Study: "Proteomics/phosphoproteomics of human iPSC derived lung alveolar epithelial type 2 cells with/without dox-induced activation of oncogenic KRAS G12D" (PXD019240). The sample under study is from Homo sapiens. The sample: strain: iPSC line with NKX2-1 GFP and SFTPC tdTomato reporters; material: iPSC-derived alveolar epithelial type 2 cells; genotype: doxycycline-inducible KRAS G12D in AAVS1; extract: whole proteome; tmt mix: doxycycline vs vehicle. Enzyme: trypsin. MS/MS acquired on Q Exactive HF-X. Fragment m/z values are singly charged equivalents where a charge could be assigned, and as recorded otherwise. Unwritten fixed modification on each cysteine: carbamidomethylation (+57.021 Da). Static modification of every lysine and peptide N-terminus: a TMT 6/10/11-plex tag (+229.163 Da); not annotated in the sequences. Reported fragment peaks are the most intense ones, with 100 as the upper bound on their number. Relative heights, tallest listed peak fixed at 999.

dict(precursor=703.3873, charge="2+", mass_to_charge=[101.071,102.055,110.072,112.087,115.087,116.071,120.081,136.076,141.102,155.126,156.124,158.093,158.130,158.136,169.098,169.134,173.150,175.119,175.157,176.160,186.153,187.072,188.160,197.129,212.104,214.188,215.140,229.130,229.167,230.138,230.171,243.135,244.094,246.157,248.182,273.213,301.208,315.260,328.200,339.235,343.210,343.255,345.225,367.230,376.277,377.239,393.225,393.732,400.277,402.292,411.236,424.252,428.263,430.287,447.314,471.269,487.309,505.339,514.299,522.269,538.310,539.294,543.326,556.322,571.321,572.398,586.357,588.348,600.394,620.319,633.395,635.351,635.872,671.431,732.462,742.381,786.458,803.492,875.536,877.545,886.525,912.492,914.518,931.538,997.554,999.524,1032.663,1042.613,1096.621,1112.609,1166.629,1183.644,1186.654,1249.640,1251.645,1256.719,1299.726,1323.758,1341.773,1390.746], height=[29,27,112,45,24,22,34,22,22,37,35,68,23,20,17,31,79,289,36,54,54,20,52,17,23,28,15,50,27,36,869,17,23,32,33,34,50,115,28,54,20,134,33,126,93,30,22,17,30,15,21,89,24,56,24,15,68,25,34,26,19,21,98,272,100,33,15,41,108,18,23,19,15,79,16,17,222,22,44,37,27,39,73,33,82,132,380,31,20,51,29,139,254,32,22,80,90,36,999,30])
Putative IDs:
- LSGLADQM[Oxidation]VAR (prob. 99%)
Elemental formula: C56[13C]4H105N16[15N]O19S | Calculated monoisotopic mass: 1404.7598 Da | Matched intensity: 41% | Backbone bonds with an ion: 10 of 10 | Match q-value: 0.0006 | Protein: CD2 antigen cytoplasmic tail-binding protein 2 (CD2BP2, O95400) | Taxon: Homo sapiens
Peak assignments: 230.171: whole tag | 175.119: y1 | 556.322: y5-CH4SO | 786.458: b6 | 343.255: b1 | 999.524: y10-CH4SO | 315.260: a1 | 600.394: b4 | 997.554: b8-CH4SO | 671.431: b5 | 914.518: b7 | 487.309: b3 | 158.093: y1-NH3 | 430.287: b2 | 229.130: y2-NH3 | 112.087: immonium R-NH3 | 912.492: y9-CH4SO | 345.225: y3 | 572.398: a4 | 246.157: y2 | 101.071: immonium Q | 328.200: y3-NH3 | 886.525: a7 | 428.263: y4-CH4SO | 1096.621: b9-CH4SO | 620.319: y5 | 742.381: y7-CH4SO | 402.292: a2